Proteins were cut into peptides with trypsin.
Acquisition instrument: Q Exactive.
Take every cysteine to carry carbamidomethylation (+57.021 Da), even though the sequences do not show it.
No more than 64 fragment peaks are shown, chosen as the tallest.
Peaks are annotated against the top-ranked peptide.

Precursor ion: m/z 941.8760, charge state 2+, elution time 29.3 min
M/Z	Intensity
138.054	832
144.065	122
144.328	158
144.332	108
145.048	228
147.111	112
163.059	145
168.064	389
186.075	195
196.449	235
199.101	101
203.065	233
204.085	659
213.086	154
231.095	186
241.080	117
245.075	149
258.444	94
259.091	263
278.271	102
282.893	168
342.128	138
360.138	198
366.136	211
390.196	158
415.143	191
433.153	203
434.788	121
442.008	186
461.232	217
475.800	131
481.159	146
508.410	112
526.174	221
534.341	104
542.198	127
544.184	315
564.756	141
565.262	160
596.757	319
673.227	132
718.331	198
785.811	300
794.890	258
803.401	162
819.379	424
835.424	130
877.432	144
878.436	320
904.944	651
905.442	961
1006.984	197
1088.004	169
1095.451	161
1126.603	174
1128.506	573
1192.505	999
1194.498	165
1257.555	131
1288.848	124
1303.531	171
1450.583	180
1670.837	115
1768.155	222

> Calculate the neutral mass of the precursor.
1881.737 Da, the result of (m/z minus 1.00728) times 2.

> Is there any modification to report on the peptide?
Yes, it carries oxidation on M8.

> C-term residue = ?
Lysine (K)

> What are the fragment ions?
{"y1+": 147.111, "y3+": 390.196, "y4+": 461.232, "y6+": 718.331, "y7+": 819.379, "y9+": 1095.451, "y10+": 1192.505, "y10++": 596.757, "y12+": 1450.583, "b2+": 203.065, "b4+": 433.153, "y10-CH4SO+": 1128.506, "y10-CH4SO++": 564.756, "y11-CH4SO+": 1257.555, "y11-H2O+": 1303.531, "b4-H2O+": 415.143, "b5-H2O+": 544.184, "b6-H2O+": 673.227, "int(ETE-H2O)": 342.128, "int(ETE)": 360.138, "y10-CH4SO++ iso1": 565.262}

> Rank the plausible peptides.
SDETEEPM[+15.9949]ETEQANEK
Chance of being right: 0.99

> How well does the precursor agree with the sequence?
Expected m/z 941.8784; deviation -2.5 ppm.

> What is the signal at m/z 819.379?
m/z 819.379 is labelled y7+, which refers to the last 7 residues (TEQANEK), charge 1+.

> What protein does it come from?
Heat shock protein 4b (HSPA4, A0A671WZR4), residues 503 to 518.

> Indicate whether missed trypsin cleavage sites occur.
No, none.